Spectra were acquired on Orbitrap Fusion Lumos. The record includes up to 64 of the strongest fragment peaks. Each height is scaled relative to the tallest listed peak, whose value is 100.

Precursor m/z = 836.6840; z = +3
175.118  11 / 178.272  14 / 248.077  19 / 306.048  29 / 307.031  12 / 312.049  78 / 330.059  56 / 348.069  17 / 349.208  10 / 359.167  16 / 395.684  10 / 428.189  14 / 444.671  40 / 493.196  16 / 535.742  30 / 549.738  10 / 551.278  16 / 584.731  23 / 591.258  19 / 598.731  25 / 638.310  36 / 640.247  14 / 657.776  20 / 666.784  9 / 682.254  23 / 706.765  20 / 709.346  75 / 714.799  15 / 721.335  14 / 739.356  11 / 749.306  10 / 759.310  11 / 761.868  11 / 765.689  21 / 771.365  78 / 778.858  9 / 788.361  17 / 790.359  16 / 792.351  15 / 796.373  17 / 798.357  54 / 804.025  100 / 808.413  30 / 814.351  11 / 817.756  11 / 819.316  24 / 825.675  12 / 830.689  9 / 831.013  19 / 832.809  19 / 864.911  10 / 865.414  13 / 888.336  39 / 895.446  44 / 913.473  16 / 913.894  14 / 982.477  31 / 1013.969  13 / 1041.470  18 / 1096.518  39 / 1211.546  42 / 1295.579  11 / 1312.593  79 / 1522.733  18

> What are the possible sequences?
RSDS(ph)GVHS(ph)PITDNSSVASSTTSR
Conf.: 90%
Not ruled out: RS(ph)DSGVHS(ph)PITDNSSVASSTTSR, 5%

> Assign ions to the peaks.
y1: 175.118
b3: 359.167
b4-98: 428.189
b8-98^2: 444.671
b9-98^2: 493.196
b10-98^2: 549.738
y5: 551.278
b10^2: 598.731
y6: 638.310
b11-18^2: 640.247
b12-98^2: 657.776
b6: 682.254
b12^2: 706.765
y7: 709.346
b13-98^2: 714.799
b7-98: 721.335
y15^2: 761.868
y16-98^2: 796.373
precursor-98^3: 804.025
y8: 808.413
b7: 819.316
precursor-17^3: 831.013
y17-98^2: 864.911
y17-98^2 M+1: 865.414
b8-98: 888.336
y9: 895.446
y17^2: 913.894
y10: 982.477
y11: 1096.518
y12: 1211.546
y13-17: 1295.579
y13: 1312.593
y15: 1522.733